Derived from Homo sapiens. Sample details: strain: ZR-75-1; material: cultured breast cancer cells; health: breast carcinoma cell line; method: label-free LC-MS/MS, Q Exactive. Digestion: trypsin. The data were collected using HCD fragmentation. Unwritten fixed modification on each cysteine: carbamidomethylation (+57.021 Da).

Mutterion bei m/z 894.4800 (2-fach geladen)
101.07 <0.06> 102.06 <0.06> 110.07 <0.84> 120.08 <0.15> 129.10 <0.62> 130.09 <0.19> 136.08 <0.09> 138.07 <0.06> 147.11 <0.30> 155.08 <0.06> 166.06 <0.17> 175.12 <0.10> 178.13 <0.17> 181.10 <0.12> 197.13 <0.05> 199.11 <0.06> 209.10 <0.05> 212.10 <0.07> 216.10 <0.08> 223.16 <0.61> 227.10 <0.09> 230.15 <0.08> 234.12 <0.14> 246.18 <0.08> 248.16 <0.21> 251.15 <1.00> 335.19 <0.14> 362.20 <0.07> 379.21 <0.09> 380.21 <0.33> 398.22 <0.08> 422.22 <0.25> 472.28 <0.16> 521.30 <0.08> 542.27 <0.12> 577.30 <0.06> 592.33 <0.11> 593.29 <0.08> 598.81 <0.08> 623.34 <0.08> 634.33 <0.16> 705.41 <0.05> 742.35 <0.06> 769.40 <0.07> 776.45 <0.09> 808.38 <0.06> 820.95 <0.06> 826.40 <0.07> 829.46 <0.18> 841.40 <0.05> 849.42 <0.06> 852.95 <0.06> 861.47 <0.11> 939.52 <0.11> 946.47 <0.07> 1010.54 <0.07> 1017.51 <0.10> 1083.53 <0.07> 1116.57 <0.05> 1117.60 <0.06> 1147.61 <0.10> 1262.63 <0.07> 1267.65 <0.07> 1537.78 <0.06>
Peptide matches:
#1 HLFKDHAYALAVSSTK (confident)
Monoisotopic mass: 1786.9366 Da
Share of listed intensity explained: 70%
Neutral mass: 1786.945 Da
Residues whose order the peaks leave open: H1-L2
Peak annotations:
- y1, 147.11
- y2, 248.16
- y3, 335.19
- y4, 422.22
- y5, 521.30
- y6, 592.33
- y7, 705.41
- y8, 776.45
- y9, 939.52
- y10, 1010.54
- y11, 1147.61
- y12, 1262.63
- y14, 1537.78
- y14 2+, 769.40
- b2, 251.15
- b3, 398.22
- b7, 849.42
- b9, 1083.53
- b9 2+, 542.27
- b10 2+, 598.81
- b11, 1267.65
- b11 2+, 634.33
- y1-H2O, 129.10
- y1-NH3, 130.09
- y2-H2O, 230.15
- b3-H2O, 380.21
- b5-H2O, 623.34
- a2, 223.16
- int HA, 209.10
- Imm-H, 110.07
- Imm-F, 120.08
- Imm-Y, 136.08